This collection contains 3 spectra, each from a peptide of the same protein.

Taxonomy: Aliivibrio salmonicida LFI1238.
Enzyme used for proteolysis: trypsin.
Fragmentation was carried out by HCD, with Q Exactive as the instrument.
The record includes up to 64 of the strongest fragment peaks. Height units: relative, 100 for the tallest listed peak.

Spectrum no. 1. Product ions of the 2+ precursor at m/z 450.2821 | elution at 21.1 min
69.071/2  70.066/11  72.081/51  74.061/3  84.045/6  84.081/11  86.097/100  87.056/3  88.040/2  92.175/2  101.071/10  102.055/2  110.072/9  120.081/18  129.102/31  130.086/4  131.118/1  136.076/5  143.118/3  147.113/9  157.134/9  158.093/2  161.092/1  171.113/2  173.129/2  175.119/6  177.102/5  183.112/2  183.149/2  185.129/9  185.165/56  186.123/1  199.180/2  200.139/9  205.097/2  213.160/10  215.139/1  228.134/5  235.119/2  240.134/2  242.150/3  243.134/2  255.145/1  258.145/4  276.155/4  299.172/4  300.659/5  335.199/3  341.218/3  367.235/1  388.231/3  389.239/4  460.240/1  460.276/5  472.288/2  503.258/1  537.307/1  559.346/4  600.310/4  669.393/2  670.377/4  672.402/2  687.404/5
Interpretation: VIQVALEK (prob. 99%)
Fragment annotation:
69.071/2(?)  70.066/11(?)  72.081/51(imm. V)  74.061/3(?)  84.045/6(imm. E-18)  84.081/11(imm. K-17)  86.097/100(imm. L/I)  87.056/3(?)  88.040/2(?)  92.175/2(?)  101.071/10(imm. Q)  102.055/2(imm. E)  110.072/9(?)  120.081/18(?)  129.102/31(y1-18)  130.086/4(y1-17)  131.118/1(?)  136.076/5(?)  143.118/3(VA-28 internal)  147.113/9(y1)  157.134/9(AL-28 internal)  158.093/2(?)  161.092/1(?)  171.113/2(VA internal)  173.129/2(?)  175.119/6(?)  177.102/5(?)  183.112/2(?)  183.149/2(?)  185.129/9(AL internal)  185.165/56(a2)  186.123/1(?)  199.180/2(?)  200.139/9(QV-28 internal)  205.097/2(?)  213.160/10(b2)  215.139/1(LE-28 internal)  228.134/5(QV internal)  235.119/2(?)  240.134/2(?)  242.150/3(IQ internal)  243.134/2(LE internal)  255.145/1(?)  258.145/4(y2-18)  276.155/4(y2)  299.172/4(QVA internal)  300.659/5(?)  335.199/3(y6-18(2+))  341.218/3(b3)  367.235/1(?)  388.231/3(?)  389.239/4(y3)  460.240/1(?)  460.276/5(y4)  472.288/2(?)  503.258/1(?)  537.307/1(?)  559.346/4(y5)  600.310/4(?)  669.393/2(y6-18)  670.377/4(y6-17)  672.402/2(?)  687.404/5(y6)

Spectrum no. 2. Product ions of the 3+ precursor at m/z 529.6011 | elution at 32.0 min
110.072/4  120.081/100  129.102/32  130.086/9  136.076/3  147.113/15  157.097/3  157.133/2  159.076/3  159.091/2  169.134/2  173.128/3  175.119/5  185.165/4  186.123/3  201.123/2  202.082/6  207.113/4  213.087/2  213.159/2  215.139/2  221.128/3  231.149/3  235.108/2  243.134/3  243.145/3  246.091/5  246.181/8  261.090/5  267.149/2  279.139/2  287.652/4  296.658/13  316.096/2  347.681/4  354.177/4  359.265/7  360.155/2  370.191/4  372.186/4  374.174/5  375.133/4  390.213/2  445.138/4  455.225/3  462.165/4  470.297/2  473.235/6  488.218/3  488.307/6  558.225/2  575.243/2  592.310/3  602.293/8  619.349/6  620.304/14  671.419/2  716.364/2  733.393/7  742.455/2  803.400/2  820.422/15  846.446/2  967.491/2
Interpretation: GGKETFFSNMELVK (prob. 99%)
Fragment annotation:
110.072/4(?)  120.081/100(imm. F)  129.102/32(y1-18)  130.086/9(y1-17)  136.076/3(?)  147.113/15(y1)  157.097/3(?)  157.133/2(?)  159.076/3(?)  159.091/2(?)  169.134/2(?)  173.128/3(?)  175.119/5(?)  185.165/4(LV-28 internal)  186.123/3(GK internal)  201.123/2(?)  202.082/6(SN internal)  207.113/4(FS-28 internal)  213.087/2(?)  213.159/2(LV internal)  215.139/2(EL-28 internal)  221.128/3(?)  231.149/3(?)  235.108/2(FS internal)  243.134/3(EL internal)  243.145/3(b3)  246.091/5(NM internal)  246.181/8(y2)  261.090/5(ME internal)  267.149/2(?)  279.139/2(?)  287.652/4(?)  296.658/13(?)  316.096/2(?)  347.681/4(?)  354.177/4(b4-18)  359.265/7(y3)  360.155/2(?)  370.191/4(?)  372.186/4(b4)  374.174/5(MEL internal)  375.133/4(NME internal)  390.213/2(?)  445.138/4(?)  455.225/3(b5-18)  462.165/4(SNME internal)  470.297/2(y4-18)  473.235/6(b5)  488.218/3(NMEL internal)  488.307/6(y4)  558.225/2(?)  575.243/2(?)  592.310/3(a6)  602.293/8(b6-18)  619.349/6(y5)  620.304/14(b6)  671.419/2(?)  716.364/2(y6-17)  733.393/7(y6)  742.455/2(?)  803.400/2(y7-17)  820.422/15(y7)  846.446/2(?)  967.491/2(y8)

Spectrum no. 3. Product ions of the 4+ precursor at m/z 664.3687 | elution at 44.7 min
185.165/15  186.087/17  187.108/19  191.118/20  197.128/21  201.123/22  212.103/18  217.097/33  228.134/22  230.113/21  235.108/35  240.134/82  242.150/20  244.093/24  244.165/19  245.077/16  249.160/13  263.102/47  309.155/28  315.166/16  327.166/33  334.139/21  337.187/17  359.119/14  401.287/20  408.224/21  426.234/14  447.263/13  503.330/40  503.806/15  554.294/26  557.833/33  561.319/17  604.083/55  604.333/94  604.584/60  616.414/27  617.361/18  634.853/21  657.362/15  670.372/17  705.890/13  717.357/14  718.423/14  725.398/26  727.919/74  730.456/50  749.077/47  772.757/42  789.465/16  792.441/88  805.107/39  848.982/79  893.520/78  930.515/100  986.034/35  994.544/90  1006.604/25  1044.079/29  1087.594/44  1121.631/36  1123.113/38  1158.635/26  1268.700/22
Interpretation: AGLPAASVQYIEKPDRELVSELLR (prob. 99%)
Fragment annotation:
185.165/15(?)  186.087/17(?)  187.108/19(?)  191.118/20(?)  197.128/21(?)  201.123/22(?)  212.103/18(AAS-18 internal)  217.097/33(?)  228.134/22(?)  230.113/21(AAS internal)  235.108/35(?)  240.134/82(PAA internal)  242.150/20(b3)  244.093/24(?)  244.165/19(?)  245.077/16(?)  249.160/13(?)  263.102/47(?)  309.155/28(?)  315.166/16(SVQ internal)  327.166/33(PAAS internal)  334.139/21(?)  337.187/17(?)  359.119/14(?)  401.287/20(y3)  408.224/21(?)  426.234/14(PAASV internal)  447.263/13(?)  503.330/40(?)  503.806/15(?)  554.294/26(PAASVQ internal)  557.833/33(y9(2+))  561.319/17(?)  604.083/55(y21(4+))  604.333/94(y21(4+) iso1)  604.584/60(y21(4+) iso2)  616.414/27(?)  617.361/18(y5)  634.853/21(?)  657.362/15(?)  670.372/17(?)  705.890/13(?)  717.357/14(?)  718.423/14(?)  725.398/26(y18(3+))  727.919/74(y12(2+))  730.456/50(?)  749.077/47(y19(3+))  772.757/42(y20(3+))  789.465/16(?)  792.441/88(y13(2+))  805.107/39(y21(3+))  848.982/79(y14(2+))  893.520/78(?)  930.515/100(y15(2+))  986.034/35(y16-17(2+))  994.544/90(y16(2+))  1006.604/25(?)  1044.079/29(y17(2+))  1087.594/44(y18(2+))  1121.631/36(?)  1123.113/38(y19(2+))  1158.635/26(y20(2+))  1268.700/22(?)

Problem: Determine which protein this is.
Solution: Gamma-glutamyl phosphate reductase (proA, B6EIF2).

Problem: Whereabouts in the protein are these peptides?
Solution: GGKETFFSNMELVK (140-153), VIQVALEK (154-161), AGLPAASVQYIEKPDRELVSELLR (162-185).

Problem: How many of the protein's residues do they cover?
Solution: Coverage: 46 of 413 residues, 11%.